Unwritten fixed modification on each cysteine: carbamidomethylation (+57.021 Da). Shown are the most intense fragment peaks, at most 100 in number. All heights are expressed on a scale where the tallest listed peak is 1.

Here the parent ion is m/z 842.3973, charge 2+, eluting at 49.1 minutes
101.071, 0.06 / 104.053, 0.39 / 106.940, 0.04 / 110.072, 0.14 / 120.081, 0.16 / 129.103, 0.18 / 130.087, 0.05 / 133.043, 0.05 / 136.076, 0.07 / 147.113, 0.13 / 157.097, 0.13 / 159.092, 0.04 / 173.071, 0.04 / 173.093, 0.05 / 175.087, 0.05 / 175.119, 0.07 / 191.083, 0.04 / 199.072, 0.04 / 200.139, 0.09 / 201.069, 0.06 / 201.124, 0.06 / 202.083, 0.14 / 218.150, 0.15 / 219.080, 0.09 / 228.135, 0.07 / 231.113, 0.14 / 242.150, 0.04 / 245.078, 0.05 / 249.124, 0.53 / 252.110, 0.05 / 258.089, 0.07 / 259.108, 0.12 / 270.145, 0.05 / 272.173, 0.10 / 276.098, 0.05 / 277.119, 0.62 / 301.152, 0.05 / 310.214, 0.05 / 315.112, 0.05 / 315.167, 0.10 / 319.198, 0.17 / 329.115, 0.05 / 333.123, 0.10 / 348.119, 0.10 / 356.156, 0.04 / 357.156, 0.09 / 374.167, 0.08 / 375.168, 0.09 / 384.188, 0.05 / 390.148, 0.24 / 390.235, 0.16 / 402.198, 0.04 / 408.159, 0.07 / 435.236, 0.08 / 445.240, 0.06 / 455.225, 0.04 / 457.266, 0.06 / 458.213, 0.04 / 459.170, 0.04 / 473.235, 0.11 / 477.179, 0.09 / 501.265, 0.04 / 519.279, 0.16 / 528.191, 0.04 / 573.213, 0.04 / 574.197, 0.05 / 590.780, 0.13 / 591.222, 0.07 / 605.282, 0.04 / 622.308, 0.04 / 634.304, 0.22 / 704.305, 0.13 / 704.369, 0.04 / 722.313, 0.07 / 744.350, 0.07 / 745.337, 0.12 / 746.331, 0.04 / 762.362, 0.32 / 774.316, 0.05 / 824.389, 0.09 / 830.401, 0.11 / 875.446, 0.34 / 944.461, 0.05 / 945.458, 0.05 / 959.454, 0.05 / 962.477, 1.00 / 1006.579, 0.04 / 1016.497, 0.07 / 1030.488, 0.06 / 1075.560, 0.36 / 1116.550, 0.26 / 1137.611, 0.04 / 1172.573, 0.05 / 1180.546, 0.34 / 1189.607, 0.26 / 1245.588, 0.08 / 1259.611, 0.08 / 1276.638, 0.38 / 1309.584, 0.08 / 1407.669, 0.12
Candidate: EFMSNLSIQDEATAK
Certainty: confident
Modifications: none | Chemical formula: C71H114N18O27S | Theoretical neutral mass: 1682.7822 Da | Mass error: -1.2 ppm | Cleavages seen: 13 of 14 | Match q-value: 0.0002 | From protein: Flagellar radial spoke protein 2-like (LOC116303235, A0A6P8INH3) | Residues: 48-62 | Residues whose order the peaks leave open: E1-F2
Marked peaks:
147.113: y1
218.150: y2
319.198: y3
390.235: y4
519.279: y5
634.304: y6
762.362: y7
875.446: y8
962.477: y9
1075.560: y10
1189.607: y11
1276.638: y12
1407.669: y13
277.119: b2
408.159: b3
722.313: b6
129.103: y1-H2O
130.087: y1-NH3
200.139: y2-H2O
201.124: y2-NH3
501.265: y5-H2O
744.350: y7-H2O
745.337: y7-NH3
944.461: y9-H2O
945.458: y9-NH3
473.235: y9-NH3(2+)
1172.573: y11-NH3
1259.611: y12-NH3
259.108: b2-H2O
390.148: b3-H2O
477.179: b4-H2O
591.222: b5-H2O
704.305: b6-H2O
249.124: a2
173.093: internal AT
191.083: internal MS-CO
201.069: internal MS-H2O
202.083: internal SN
219.080: internal MS
228.135: internal NL
242.150: internal IQ
245.078: internal DE
315.112: internal MSN-H2O
315.167: internal SNL
333.123: internal MSN
402.198: internal SNLS
101.071: Q immonium
104.053: M immonium
120.081: F immonium

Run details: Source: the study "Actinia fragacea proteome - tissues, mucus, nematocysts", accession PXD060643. The biological material was derived from Actinia fragacea. Experimental condition: extract: SDT buffer protein extract, trypsin digest. Digestion protease: trypsin. Instrument: Q Exactive HF, HCD.